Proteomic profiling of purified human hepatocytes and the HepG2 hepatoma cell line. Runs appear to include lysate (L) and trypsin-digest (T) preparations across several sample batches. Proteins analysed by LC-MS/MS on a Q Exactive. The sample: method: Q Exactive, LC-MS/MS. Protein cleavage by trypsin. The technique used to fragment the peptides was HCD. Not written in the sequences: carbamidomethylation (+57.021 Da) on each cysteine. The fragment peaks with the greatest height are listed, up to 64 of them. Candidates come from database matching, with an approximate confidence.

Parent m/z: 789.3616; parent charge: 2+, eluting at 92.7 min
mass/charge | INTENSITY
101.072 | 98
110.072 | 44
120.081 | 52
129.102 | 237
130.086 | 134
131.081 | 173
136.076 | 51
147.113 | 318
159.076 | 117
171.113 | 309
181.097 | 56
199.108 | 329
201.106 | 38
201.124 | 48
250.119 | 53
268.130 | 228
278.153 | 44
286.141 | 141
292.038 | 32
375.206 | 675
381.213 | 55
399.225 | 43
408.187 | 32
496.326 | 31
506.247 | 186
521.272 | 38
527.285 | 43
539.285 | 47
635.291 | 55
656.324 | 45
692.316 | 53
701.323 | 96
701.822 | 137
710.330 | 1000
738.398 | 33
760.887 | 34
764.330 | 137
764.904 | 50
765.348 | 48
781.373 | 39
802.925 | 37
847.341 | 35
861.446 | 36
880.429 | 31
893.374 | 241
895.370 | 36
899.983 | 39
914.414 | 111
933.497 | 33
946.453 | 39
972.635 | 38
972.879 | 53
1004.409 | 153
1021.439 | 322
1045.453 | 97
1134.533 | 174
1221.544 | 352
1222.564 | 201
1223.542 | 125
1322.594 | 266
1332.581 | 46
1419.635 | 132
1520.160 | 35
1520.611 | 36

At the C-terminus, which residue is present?
K, lysine.

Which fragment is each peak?
101.07 is immonium Q, 129.10 is y1-H2O, 130.09 is y1-NH3, 131.08 is a2, 147.11 is y1, 159.08 is b2, 171.11 is int(PT-CO), 181.10 is int(PT-H2O), 199.11 is int(PT), 201.12 is int(SL), 268.13 is int(PTS-H2O), 278.15 is y2, 286.14 is int(PTS), 375.21 is y3, 399.23 is int(PTSL), 506.25 is y4, 527.29 is int(PTSLQ), 539.29 is b6-H2O, 635.29 is y5, 656.32 is int(PTSLQE), 701.32 is y12-H2O++, 701.82 is y12-NH3++, 710.33 is y12++, 764.33 is y6, 893.37 is y7, 1004.41 is y8-NH3, 1021.44 is y8, 1134.53 is y9, 1221.54 is y10, 1322.59 is y11, 1419.64 is y12

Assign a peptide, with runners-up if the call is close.
#1 SAPTSLQEEEMPMK [very high]

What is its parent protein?
Solute carrier family 22 member 7 (SLC22A7, Q9Y694), residues 531 to 544.

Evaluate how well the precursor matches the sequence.
Error -1.7 ppm vs. calculated m/z 789.3629.

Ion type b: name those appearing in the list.
b2.

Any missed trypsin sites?
Missed sites: 0.